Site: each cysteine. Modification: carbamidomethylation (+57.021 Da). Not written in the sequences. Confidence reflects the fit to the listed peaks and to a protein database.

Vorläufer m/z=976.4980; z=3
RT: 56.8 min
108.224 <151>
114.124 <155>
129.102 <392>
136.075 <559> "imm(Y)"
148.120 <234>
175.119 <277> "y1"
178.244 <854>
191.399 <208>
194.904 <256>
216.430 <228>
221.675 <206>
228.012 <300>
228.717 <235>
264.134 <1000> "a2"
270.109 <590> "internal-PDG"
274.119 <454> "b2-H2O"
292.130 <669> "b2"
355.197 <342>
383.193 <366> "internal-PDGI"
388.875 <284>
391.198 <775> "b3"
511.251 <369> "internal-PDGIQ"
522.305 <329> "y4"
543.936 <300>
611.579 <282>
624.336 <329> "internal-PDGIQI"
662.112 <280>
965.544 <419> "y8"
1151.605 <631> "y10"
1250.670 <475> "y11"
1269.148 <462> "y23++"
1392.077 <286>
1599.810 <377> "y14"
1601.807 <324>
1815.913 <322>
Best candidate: QYVPDGIQIVSQGEYVADSLKDYLAR (prob. 90%)
PTMs: none
Elemental formula: C131H203N33O43
Theoretical neutral mass: 2926.4713 Da
Precursor error: +0.3 ppm
Cleavages seen: 8 of 25
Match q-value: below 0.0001
Protein: Glutamate racemase (murI, A0A2A6EG69)
Location: 210-235

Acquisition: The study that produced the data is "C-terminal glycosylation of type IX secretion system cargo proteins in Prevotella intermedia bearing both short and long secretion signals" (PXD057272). Organism of origin: Prevotella intermedia ATCC 25611 = DSM 20706. Experimental condition: strain: ATCC 25611; medium: brain-heart infusion and tryptic soy broth with hemin, vitamin K and cysteine; time: 24 h growth. The proteins underwent trypsin digestion. The mass spectrometer was Orbitrap Fusion Lumos.